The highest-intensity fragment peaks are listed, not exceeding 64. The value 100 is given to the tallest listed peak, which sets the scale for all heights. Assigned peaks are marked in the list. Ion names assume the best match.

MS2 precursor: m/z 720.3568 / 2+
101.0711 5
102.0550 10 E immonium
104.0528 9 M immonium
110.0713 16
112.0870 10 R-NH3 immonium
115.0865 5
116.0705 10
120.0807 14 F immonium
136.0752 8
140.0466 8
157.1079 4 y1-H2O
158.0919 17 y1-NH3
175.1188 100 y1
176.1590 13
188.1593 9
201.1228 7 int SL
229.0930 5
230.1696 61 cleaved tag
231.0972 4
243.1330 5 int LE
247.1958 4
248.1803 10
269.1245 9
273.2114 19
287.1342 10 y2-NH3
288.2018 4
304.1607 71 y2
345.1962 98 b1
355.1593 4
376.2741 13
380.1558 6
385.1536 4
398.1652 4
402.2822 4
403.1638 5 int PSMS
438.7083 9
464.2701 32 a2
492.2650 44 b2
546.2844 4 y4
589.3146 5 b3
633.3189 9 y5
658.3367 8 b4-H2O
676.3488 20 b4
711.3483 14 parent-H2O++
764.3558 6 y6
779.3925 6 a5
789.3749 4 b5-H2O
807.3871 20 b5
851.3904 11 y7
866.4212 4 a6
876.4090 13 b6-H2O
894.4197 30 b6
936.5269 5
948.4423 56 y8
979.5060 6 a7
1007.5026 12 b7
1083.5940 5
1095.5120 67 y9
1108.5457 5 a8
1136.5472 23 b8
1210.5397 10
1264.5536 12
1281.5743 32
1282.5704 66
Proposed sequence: [TMT6plex]-DFPSMSLEER, probability 99%
Modified residues: a TMT 6/10/11-plex tag on the N-terminus | Calculated mass: 1438.6965 Da | Precursor error: +1.8 ppm | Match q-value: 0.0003 | Observed mass: 1438.699 Da | Order not fixed by the main ion series: none

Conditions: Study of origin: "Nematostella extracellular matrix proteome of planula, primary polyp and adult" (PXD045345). This one is from Nematostella vectensis. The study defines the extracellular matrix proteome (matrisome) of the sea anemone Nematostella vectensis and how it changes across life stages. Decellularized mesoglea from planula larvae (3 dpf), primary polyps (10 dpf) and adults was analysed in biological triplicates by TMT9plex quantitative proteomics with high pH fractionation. Sample conditions: material: decellularized mesoglea (extracellular matrix). The proteins had been digested by trypsin. Acquisition was done on Q Exactive.